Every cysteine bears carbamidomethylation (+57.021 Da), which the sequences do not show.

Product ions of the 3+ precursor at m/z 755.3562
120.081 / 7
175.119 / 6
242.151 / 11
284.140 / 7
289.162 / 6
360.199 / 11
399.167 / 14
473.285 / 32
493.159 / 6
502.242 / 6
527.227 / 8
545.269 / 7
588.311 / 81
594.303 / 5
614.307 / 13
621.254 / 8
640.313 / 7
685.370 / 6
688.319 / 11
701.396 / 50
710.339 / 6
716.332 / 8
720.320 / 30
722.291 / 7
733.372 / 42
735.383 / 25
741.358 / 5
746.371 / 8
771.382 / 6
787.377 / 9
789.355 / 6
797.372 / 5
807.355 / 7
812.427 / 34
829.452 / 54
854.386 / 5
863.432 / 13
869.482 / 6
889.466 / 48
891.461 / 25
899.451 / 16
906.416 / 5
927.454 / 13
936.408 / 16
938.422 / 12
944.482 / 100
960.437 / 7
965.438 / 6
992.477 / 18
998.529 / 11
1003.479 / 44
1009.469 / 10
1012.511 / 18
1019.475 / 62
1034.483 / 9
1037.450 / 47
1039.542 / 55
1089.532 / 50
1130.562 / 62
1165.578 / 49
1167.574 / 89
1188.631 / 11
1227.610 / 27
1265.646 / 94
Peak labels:
| m/z | ion |
|---|---|
| 175.119 | y1 +R |
| 289.162 | y3 +GG |
| 360.199 | y4 +A |
| 473.285 | y5 +L |
| 588.311 | y6 +D |
| 701.396 | y7 +I |
| 829.452 | y8 +Q |
| 944.482 | y9 +D |
| 1130.562 | y10 +W |
| 1227.610 | y11 +P |
| 614.307 | y11^2+ |
| 493.159 | b4 |
| 621.254 | b5 +K |
| 720.320 | b6 +V |
| 807.355 | b7 +S |
| 1037.450 | b9 +ET |
| 812.427 | y8-NH3 |
| 927.454 | y9-NH3 |
| 992.477 | y18-H2O^2+ |
| 242.151 | internal QI |
| 284.140 | internal PW |
| 399.167 | internal PWD |
| 527.227 | internal PWDQ |
| 640.313 | internal PWDQI |
| 120.081 | imm F |
Rank 1: FDDDKVSETPWDQIDLAGGR
P(correct): 99%
Mods: none
Formula: C98H146N26O36
Calculated mass: 2263.0393 Da
Matched intensity: 44%
Bond coverage: 14 of 19
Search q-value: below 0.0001
Protein's organism: Toxoplasma gondii
Measured neutral mass: 2263.047 Da

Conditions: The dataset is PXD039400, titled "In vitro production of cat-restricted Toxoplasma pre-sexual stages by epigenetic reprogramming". Organisms in this study: Homo sapiens and Toxoplasma gondii RH. Conditions of this sample: strain: RH AP2XII-1 mAID / AP2XI-2 mAID; material: infected human foreskin fibroblast cells; genotype: AP2XII-1 and AP2XI-2 conditional double knockdown (auxin-inducible degron); treatment: indole-3-acetic acid (AP2 depletion); time: 48 h; medium: DMEM with 10% fetal bovine serum. Digestion protease: trypsin. Run on Q Exactive HF.